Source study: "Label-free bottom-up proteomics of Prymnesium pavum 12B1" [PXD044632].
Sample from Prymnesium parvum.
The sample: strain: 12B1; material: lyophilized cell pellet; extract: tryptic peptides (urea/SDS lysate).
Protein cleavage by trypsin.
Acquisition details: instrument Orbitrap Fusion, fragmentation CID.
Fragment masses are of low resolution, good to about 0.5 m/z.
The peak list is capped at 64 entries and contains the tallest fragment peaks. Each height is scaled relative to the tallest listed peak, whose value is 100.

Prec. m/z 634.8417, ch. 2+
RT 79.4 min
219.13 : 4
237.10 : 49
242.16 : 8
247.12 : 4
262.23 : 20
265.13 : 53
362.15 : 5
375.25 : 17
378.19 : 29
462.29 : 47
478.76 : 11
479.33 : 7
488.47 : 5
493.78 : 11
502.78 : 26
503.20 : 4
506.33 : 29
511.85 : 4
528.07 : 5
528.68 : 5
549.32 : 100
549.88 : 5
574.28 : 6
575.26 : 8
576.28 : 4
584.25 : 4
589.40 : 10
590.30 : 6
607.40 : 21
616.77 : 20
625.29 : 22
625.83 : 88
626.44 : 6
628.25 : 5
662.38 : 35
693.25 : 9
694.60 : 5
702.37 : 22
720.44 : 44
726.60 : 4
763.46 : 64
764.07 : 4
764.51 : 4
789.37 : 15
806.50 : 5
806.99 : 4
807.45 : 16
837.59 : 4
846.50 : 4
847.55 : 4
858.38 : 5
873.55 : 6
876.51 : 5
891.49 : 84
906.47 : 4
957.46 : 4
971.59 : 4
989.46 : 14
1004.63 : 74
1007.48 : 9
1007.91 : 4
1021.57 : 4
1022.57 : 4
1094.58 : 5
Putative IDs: {"TYIQTLSSISR": "99%"}
Calculated mass: 1267.6772 Da
Share of listed intensity explained: 80%
Bond coverage: 9 of 10
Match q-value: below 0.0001
Organism: Prymnesium parvum
Observed mass: 1267.669 Da
Order not shown by the fragments: T1-Y2
Ions assigned: 237.10 a2 | 247.12 b2-H2O | 262.23 y2 | 265.13 b2 | 375.25 y3 | 378.19 b3 | 462.29 y4 | 493.78 y9-H2O++ | 502.78 y9++ | 506.33 b4 | 549.32 y5 | 589.40 b5-H2O | 607.40 b5 | 625.83 precursor-H2O++ | 662.38 y6 | 702.37 b6-H2O | 720.44 b6 | 763.46 y7 | 789.37 b7-H2O | 807.45 b7 | 873.55 y8-H2O | 876.51 b8-H2O | 891.49 y8 | 989.46 b9-H2O | 1004.63 y9 | 1007.48 b9 | 1094.58 b10